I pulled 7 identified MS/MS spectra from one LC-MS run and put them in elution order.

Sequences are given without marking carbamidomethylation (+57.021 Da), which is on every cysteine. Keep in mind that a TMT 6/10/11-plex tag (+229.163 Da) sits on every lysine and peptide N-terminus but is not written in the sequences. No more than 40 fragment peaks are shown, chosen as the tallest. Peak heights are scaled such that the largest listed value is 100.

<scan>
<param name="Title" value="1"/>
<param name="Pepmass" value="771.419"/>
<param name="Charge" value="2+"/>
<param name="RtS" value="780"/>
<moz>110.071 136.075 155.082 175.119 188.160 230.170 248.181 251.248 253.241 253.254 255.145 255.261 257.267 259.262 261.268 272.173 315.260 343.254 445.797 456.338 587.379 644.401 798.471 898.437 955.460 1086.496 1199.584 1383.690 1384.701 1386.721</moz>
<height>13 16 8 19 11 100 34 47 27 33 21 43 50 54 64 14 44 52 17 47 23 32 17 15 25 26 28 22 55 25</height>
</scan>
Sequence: LLMGPGPSNSSPR [99%]
Calculated monoisotopic mass: 1540.8235 Da; Explained intensity: 47%; Measured neutral mass: 1540.823 Da; Residues the ladder does not order: P5-G6, P7-S11
Annotated peaks: 175.119 -> y1 | 272.173 -> y2 | 898.437 -> y9 | 955.460 -> y10 | 1086.496 -> y11 | 1199.584 -> y12 | 343.254 -> b1 | 456.338 -> b2 | 587.379 -> b3 | 644.401 -> b4 | 798.471 -> b6 | 255.145 -> y2-17 | 315.260 -> a1 | 230.170 -> intact tag

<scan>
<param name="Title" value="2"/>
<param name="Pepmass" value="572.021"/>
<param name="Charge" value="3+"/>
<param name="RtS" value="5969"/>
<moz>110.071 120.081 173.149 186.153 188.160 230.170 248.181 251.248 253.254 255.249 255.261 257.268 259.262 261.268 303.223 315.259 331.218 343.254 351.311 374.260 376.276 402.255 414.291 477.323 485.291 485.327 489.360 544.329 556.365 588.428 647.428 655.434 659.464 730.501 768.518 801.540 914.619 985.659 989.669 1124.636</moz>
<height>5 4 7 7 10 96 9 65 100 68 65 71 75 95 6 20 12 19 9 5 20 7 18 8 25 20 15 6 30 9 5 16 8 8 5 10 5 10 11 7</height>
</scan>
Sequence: KAFFDGITK [85%]; else LAAAVLNARNDK [10%]
The fragments do not clearly separate these candidates.
Calculated monoisotopic mass: 1713.0434 Da; Explained intensity: 14%; Measured neutral mass: 1713.041 Da; Residues the ladder does not order: K1-D5
Annotated peaks, taking the likeliest candidate: 376.276 -> y1 | 477.323 -> y2 | 647.428 -> y4 | 1124.636 -> b6 | 120.081 -> immonium F | 230.170 -> intact tag
Probable second peptide in the scan: LAAAVLK [z=2] - 414.291 -> b2 | 485.327 -> b3 | 489.360 -> y2 | 556.365 -> b4 | 588.428 -> y3 | 655.434 -> b5 | 659.464 -> y4 | 730.501 -> y5 | 768.518 -> b6 | 801.540 -> y6

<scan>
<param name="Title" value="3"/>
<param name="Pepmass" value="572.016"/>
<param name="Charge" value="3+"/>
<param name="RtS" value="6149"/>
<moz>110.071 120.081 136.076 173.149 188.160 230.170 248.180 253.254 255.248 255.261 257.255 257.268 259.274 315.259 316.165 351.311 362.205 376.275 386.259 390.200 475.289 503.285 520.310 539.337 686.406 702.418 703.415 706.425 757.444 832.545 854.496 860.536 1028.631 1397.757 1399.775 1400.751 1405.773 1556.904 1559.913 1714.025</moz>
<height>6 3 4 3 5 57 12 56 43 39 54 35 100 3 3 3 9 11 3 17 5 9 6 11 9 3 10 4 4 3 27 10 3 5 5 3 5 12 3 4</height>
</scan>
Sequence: CIKPAFYK [99%]
Calculated monoisotopic mass: 1713.0256 Da; Explained intensity: 31%; Measured neutral mass: 1713.026 Da; Residues the ladder does not order: none
Annotated peaks: 376.275 -> y1 | 539.337 -> y2 | 686.406 -> y3 | 757.444 -> y4 | 854.496 -> y5 | 390.200 -> b1 | 503.285 -> b2 | 860.536 -> b3 | 1028.631 -> b5 | 362.205 -> a1 | 475.289 -> a2 | 832.545 -> a3 | 1714.025 -> precursor | 316.165 -> int. PAF | 120.081 -> immonium F | 136.076 -> immonium Y | 230.170 -> intact tag

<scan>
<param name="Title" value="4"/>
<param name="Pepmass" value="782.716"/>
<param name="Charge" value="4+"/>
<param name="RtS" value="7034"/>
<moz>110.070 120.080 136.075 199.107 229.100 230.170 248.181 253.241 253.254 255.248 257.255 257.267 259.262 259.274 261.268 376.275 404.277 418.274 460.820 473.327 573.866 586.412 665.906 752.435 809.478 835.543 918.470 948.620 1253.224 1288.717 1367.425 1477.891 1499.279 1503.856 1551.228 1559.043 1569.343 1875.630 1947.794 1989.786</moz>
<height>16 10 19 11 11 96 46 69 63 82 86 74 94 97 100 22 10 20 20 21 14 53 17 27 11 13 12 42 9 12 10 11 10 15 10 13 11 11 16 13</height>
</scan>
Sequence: KFTLPTTTYIGGSETEKPLK [90%]
Calculated monoisotopic mass: 3126.8352 Da; Explained intensity: 27%; Measured neutral mass: 3126.835 Da; Residues the ladder does not order: K1-T3, P5-T6, T7-I10, G11-K17, P18-L19
Annotated peaks: 376.275 -> y1 | 586.412 -> y3 | 1503.856 -> y10 | 752.435 -> y10^2+ | 835.543 -> b3 | 418.274 -> b3^2+ | 948.620 -> b4 | 573.866 -> b6^2+ | 665.906 -> b8-18^2+ | 120.080 -> immonium F | 136.075 -> immonium Y | 230.170 -> intact tag

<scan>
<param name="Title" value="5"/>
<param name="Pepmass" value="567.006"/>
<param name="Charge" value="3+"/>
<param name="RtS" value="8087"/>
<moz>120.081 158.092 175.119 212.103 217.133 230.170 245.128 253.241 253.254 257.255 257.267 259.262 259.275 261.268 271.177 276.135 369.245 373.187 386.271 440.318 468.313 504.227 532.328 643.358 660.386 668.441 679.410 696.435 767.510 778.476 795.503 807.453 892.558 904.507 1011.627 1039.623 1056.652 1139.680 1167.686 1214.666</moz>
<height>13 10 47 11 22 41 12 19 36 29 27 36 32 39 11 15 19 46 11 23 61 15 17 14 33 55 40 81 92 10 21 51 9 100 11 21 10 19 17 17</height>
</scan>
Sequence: RVPNVPFQMLLR [99%]
Calculated monoisotopic mass: 1697.9966 Da; Explained intensity: 76%; Measured neutral mass: 1697.996 Da; Residues the ladder does not order: P3-N4, M9-L11
Annotated peaks: 175.119 -> y1 | 532.328 -> y4 | 660.386 -> y5 | 807.453 -> y6 | 904.507 -> y7 | 1214.666 -> y10 | 386.271 -> b1 | 696.435 -> b4 | 795.503 -> b5 | 892.558 -> b6 | 1039.623 -> b7 | 1167.686 -> b8 | 158.092 -> y1-17 | 271.177 -> y2-17 | 643.358 -> y5-17 | 468.313 -> b2-17 | 679.410 -> b4-17 | 778.476 -> b5-17 | 668.441 -> a4 | 767.510 -> a5 | 1011.627 -> a7 | 212.103 -> int. PN | 217.133 -> int. PF-28 | 245.128 -> int. PF | 276.135 -> int. FQ | 373.187 -> int. PFQ | 504.227 -> int. PFQM | 120.081 -> immonium F | 230.170 -> intact tag

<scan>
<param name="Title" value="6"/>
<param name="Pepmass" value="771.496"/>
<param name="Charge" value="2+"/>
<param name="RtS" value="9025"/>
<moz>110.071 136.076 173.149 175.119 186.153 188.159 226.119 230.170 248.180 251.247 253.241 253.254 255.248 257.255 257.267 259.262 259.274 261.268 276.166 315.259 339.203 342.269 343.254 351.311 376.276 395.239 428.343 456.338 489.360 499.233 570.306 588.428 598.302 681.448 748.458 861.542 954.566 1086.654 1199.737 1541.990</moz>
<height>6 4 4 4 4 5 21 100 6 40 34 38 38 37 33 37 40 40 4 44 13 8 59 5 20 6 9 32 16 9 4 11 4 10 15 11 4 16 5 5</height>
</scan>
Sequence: ILPQLCVIK [99%]
Calculated monoisotopic mass: 1540.9781 Da; Explained intensity: 48%; Measured neutral mass: 1540.977 Da; Residues the ladder does not order: P3-Q4
Annotated peaks: 376.276 -> y1 | 489.360 -> y2 | 588.428 -> y3 | 748.458 -> y4 | 861.542 -> y5 | 1086.654 -> y7 | 1199.737 -> y8 | 343.254 -> b1 | 456.338 -> b2 | 681.448 -> b4 | 954.566 -> b6 | 315.259 -> a1 | 428.343 -> a2 | 1541.990 -> precursor | 339.203 -> int. LPQ | 499.233 -> int. PQLC | 598.302 -> int. PQLCV | 230.170 -> intact tag

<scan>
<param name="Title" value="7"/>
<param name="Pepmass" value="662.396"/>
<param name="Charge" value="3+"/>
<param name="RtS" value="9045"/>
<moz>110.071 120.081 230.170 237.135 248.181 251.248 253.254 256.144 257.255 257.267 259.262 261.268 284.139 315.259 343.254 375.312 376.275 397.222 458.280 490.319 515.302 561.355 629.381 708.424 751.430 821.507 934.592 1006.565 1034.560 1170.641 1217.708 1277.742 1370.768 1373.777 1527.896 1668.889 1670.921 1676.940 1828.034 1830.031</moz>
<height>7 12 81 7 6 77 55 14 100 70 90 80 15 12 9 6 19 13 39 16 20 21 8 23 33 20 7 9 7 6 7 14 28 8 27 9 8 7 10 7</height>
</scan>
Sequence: IDGPRPWLLFANK [99%]
Calculated monoisotopic mass: 1984.1664 Da; Explained intensity: 35%; Measured neutral mass: 1984.166 Da; Residues the ladder does not order: P4-W7
Annotated peaks: 376.275 -> y1 | 490.319 -> y2 | 561.355 -> y3 | 708.424 -> y4 | 821.507 -> y5 | 934.592 -> y6 | 1527.896 -> y11 | 343.254 -> b1 | 458.280 -> b2 | 515.302 -> b3 | 751.430 -> b5-17 | 1034.560 -> b7-17 | 315.259 -> a1 | 397.222 -> int. PWL | 120.081 -> immonium F | 230.170 -> intact tag

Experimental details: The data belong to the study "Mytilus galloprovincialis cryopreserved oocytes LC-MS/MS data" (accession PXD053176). organism=Mytilus galloprovincialis. Sample details: material: oocytes; multiplexed conditions: seawater control, DMSO 1.5 M, ethylene glycol 1.5 M, each cryoprotectant with flash freezing or monitored slow freezing; fraction: 8. Cleavage enzyme: trypsin. Mass spectrometer: LTQ Orbitrap Elite.